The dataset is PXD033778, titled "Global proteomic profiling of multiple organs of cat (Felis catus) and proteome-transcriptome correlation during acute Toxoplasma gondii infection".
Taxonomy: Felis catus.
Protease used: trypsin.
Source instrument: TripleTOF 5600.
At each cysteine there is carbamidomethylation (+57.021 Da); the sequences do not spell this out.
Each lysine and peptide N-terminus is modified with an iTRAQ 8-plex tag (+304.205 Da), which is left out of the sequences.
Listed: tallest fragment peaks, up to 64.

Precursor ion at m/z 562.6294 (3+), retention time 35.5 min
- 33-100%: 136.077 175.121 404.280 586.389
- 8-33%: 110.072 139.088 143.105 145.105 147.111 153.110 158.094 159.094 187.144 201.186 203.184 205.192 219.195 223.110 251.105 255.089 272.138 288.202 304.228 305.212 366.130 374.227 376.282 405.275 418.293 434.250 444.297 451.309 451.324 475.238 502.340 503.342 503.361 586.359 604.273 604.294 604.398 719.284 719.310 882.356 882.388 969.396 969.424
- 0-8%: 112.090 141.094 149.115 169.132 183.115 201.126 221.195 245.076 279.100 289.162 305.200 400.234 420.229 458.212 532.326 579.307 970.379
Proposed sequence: VVTISYDEWNR (99%)
Mass error: -3.8 ppm
Cleavages seen: 10 of 10
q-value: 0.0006
Protein: Glycogen debranching enzyme (AGL, A0ABI7YP35)
Organism: Felis catus
Assigned peaks: 175.121 y1 | 289.162 y2 | 475.238 y3 | 604.294 y4 | 719.310 y5 | 882.388 y6 | 969.396 y7 | 404.280 b1 | 503.342 b2 | 604.398 b3 | 158.094 y1-NH3 | 272.138 y2-NH3 | 458.212 y3-NH3 | 586.389 b3-H2O | 376.282 a1 | 223.110 internal-SY-CO | 245.076 internal-DE | 251.105 internal-SY | 279.100 internal-YD | 366.130 internal-SYD | 136.077 immonium Y | 159.094 immonium W | 305.212 intact tag